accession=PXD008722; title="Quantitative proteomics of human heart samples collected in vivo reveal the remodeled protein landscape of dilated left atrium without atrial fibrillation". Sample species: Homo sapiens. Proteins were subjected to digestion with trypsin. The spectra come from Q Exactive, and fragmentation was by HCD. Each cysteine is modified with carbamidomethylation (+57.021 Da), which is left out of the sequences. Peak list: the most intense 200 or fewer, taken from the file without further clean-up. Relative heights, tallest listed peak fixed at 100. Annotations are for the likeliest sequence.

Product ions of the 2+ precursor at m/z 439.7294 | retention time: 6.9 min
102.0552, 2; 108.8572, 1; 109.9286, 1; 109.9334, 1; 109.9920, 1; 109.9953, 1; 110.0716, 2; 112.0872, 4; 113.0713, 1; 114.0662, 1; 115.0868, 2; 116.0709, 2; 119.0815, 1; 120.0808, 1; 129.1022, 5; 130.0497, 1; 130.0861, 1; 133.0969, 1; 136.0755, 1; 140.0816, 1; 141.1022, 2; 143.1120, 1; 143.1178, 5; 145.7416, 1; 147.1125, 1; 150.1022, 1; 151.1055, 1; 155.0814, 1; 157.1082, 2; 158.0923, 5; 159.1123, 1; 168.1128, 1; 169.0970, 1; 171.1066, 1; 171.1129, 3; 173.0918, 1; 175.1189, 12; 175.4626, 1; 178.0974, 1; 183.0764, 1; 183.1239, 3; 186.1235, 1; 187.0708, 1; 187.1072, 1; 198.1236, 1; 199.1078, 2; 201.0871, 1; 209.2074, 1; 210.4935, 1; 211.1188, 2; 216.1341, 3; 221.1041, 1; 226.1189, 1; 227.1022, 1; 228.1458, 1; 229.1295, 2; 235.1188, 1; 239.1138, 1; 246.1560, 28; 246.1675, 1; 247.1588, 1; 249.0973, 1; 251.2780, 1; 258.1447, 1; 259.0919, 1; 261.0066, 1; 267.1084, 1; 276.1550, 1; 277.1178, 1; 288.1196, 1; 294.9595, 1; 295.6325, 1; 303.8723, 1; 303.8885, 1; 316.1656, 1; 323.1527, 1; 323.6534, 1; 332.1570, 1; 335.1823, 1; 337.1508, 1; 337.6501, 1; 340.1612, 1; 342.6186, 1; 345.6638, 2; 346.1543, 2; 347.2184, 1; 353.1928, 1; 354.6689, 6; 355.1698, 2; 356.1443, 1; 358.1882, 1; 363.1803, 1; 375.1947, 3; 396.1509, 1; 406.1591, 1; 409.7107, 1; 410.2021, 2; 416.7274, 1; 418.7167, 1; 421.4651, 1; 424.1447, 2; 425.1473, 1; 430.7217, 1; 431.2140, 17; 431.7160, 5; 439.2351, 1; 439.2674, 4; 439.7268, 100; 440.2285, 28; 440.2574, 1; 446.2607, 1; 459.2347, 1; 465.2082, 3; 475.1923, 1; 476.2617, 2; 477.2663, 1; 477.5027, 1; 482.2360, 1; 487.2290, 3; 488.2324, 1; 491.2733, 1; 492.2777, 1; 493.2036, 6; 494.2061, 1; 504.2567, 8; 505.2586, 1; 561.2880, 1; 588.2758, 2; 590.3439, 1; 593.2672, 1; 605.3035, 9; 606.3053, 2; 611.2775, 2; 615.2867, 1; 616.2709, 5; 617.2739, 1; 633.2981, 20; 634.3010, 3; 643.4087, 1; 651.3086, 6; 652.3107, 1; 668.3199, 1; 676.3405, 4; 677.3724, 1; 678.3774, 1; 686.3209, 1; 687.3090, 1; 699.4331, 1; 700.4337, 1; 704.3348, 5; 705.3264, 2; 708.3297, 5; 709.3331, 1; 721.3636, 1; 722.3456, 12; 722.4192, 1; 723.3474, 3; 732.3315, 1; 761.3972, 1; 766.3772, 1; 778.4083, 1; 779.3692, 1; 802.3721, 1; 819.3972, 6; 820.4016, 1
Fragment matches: 175.12 (y1); 246.16 (y2); 375.19 (y3); 651.31 (y5); 722.35 (y6); 228.15 (b2); 504.26 (b4); 633.30 (b5); 704.33 (b6); 157.11 (y1-H2O); 158.09 (y1-NH3); 229.13 (y2-NH3); 211.12 (b2-NH3); 358.19 (b3-NH3); 487.23 (b4-NH3); 615.29 (b5-H2O); 616.27 (b5-NH3); 686.32 (b6-H2O); 687.31 (b6-NH3); 347.22 (a3); 476.26 (a4); 605.30 (a5); 676.34 (a6); 430.72 (parent-H2O++); 431.21 (parent-NH3++); 439.73 (parent++); 173.09 (internal EA-CO); 183.08 (internal EA-H2O); 201.09 (internal EA); 259.09 (internal EE); 277.12 (internal FE); 406.16 (internal FEE); 102.06 (immonium E); 112.09 (immonium R-NH3); 120.08 (immonium F); 247.16 (y2 M+1); 431.72 (parent-NH3++ M+1); 440.23 (parent++ M+1); 477.27 (a4 M+1); 488.23 (b4-NH3 M+1); 505.26 (b4 M+1); 606.31 (a5 M+1); 617.27 (b5-NH3 M+1); 634.30 (b5 M+1); 652.31 (y5 M+1); 723.35 (y6 M+1)
Leading candidate: RAFEEAR, 95%
Mods: none
Chemical formula: C37H59N13O12
Calculated monoisotopic mass: 877.4406 Da
Share of listed intensity explained: 71%
Organism: Homo sapiens
Neutral mass: 877.444 Da